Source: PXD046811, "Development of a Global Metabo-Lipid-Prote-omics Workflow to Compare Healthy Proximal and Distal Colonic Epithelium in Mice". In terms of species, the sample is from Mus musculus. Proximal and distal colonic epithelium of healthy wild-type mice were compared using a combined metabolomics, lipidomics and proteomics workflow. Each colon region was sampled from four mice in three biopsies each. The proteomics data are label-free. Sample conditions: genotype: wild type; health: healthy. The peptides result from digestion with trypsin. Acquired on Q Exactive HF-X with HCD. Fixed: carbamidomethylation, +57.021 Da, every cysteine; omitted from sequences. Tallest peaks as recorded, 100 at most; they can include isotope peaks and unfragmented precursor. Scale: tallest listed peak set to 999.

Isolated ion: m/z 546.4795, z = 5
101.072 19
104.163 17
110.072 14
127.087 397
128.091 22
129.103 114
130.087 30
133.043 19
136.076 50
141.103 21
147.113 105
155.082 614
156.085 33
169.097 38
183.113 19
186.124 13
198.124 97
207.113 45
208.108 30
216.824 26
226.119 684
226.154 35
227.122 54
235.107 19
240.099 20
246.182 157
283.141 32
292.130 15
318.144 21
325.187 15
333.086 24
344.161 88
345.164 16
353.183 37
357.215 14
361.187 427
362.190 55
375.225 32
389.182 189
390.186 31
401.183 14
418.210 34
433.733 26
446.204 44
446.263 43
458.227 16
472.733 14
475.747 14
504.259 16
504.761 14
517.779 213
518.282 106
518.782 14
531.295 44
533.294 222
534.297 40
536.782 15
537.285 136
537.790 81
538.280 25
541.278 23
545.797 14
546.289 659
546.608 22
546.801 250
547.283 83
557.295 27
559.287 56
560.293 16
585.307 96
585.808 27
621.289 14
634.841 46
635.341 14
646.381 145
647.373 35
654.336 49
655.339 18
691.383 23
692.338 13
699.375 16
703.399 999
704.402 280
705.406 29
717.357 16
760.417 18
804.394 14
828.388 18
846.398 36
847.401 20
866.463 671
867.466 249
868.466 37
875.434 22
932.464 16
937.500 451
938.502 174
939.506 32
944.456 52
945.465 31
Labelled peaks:
| m/z | ion |
|---|---|
| 147.113 | y1 +K |
| 654.336 | y5 |
| 475.747 | y8++ +PAQ |
| 504.259 | y9++ +G |
| 557.295 | b5 |
| 129.103 | y1-H2O |
| 130.087 | y1-NH3 |
| 538.280 | b10-H2O++ |
| 101.072 | a1 |
| 110.072 | H immonium |
| 133.043 | C(cam) immonium |
| 504.761 | y9++ iso1 |
| 655.339 | y5 iso1 |
Proposed peptide: QVEVTVHKGDQCQLVGPAQPSHWK, probability 0.90
Mods: only the fixed ones | Molecular formula: C119H186N36O36S | Monoisotopic mass: 2727.3551 Da | Mass error: +2.2 ppm | Matched intensity: 5% | Bond coverage: 5 of 23 | Source protein: Plectin (Plec, Q9QXS1) | Residues: 962-985
Further peaks fit a co-eluting peptide: GPAYGLSAEVK (2+, m/z 546.29): b2 155.082, b3 226.119, y2 246.182, y3 375.225, b4 389.182, b5 446.204, y4 446.263, y5 533.294, b6 559.287, y6 646.381, y7 703.399, b8 717.357, b9 846.398, y8 866.463, y9 937.500, b10 945.465